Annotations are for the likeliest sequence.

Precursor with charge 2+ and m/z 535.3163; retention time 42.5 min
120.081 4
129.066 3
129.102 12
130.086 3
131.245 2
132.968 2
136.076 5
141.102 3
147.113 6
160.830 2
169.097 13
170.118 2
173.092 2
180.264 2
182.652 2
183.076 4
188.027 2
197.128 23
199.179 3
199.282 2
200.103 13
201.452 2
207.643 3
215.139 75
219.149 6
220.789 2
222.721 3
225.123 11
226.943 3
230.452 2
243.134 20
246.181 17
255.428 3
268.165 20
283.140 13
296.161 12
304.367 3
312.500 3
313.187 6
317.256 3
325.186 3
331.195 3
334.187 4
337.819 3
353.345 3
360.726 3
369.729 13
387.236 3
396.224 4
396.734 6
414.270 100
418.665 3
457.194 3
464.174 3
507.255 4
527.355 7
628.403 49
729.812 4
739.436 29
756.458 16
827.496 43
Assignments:
m/z 129.10: y1-H2O
m/z 130.09: y1-NH3
m/z 141.10: int. PA-CO
m/z 147.11: y1
m/z 169.10: int. PA
m/z 200.10: int. AQ
m/z 215.14: a2
m/z 225.12: b2-H2O
m/z 243.13: b2
m/z 246.18: y2
m/z 268.17: int. PAV
m/z 296.16: b3-H2O
m/z 313.19: int. LAQ
m/z 369.73: y7-H2O++
m/z 414.27: y4
m/z 527.36: y5
m/z 628.40: y6
m/z 739.44: y7-NH3
m/z 756.46: y7
m/z 827.50: y8
Sequence: ELAQTLPAVK 99%
Molecular formula: C48H84N12O15
Theoretical neutral mass: 1068.6179 Da
Explained intensity: 75%
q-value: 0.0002
Source protein: HTH cro/C1-type domain-containing protein (THSYN_22440, A0A2K8UCX8)
Residues: 111-120
Organism: Candidatus Thiodictyon
Measured neutral mass: 1068.618 Da

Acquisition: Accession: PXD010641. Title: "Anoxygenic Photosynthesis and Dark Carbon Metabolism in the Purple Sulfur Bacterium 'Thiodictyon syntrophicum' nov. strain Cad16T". Taxonomy: Candidatus Thiodictyon syntrophicum str. Cad16. The protease used was trypsin. Instrument: Q Exactive; fragmentation: HCD.